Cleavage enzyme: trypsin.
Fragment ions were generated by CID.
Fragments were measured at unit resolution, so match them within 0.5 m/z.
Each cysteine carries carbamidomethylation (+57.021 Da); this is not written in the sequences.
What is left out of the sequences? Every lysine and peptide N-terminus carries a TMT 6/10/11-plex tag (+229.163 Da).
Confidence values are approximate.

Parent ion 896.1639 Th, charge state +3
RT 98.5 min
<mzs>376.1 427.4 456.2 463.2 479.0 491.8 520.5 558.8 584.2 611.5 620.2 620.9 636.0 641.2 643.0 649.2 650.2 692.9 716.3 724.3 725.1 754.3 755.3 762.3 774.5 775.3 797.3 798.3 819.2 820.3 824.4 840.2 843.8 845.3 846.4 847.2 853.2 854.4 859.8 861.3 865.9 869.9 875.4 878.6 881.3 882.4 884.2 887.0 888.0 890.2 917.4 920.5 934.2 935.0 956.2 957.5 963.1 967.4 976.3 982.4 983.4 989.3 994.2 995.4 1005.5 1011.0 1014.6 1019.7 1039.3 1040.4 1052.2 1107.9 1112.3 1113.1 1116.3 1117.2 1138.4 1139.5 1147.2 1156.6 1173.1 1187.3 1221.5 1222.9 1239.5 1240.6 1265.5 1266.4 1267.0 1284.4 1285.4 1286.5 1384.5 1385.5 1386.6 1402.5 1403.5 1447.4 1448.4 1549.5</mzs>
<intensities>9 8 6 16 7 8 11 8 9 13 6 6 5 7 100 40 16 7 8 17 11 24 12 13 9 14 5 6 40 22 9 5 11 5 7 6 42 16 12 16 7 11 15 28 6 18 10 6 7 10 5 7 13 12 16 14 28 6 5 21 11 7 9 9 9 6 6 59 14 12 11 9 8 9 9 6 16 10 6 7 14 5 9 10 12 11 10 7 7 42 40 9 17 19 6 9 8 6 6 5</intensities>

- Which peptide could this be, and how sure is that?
  1) ILQGLVEGVTYPACHGIWSK - 99%

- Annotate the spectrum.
  376.1,y1
463.2,y2
649.2,y3
762.3,y4
819.2,y5
956.2,y6
1116.3,y7
558.8,y7^2
1187.3,y8
1284.4,y9
643.0,y9^2
1447.4,y10
724.3,y10^2
824.4,y12^2
917.4,y14^2
1052.2,y17^2
456.2,b2
584.2,b3
641.2,b4
754.3,b5
982.4,b7
1039.3,b8
1138.4,b9
1239.5,b10
620.2,b10^2
1402.5,b11
865.9,b14^2
934.2,b15^2
963.1,b16^2
1019.7,b17^2
1112.3,b18^2
692.9,b11-H2O^2
853.2,b6 or y13^2
890.2,parent-H2O^3
650.2,y3 isotope
755.3,b5 isotope
820.3,y5 isotope
983.4,b7 isotope
1117.2,y7 isotope
1139.5,b9 isotope
1240.6,b10 isotope
1285.4,y9 isotope
1403.5,b11 isotope
1448.4,y10 isotope

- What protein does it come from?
  Vesicular glutamate transporter 1 (Slc17a7, Q3TXX4), residues 177 to 196; number of other genes with the same peptide: 1.

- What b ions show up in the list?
  b2, b3, b4, b5, b7, b8, b9, b10, b11, b14, b15, b16, b17 and b18.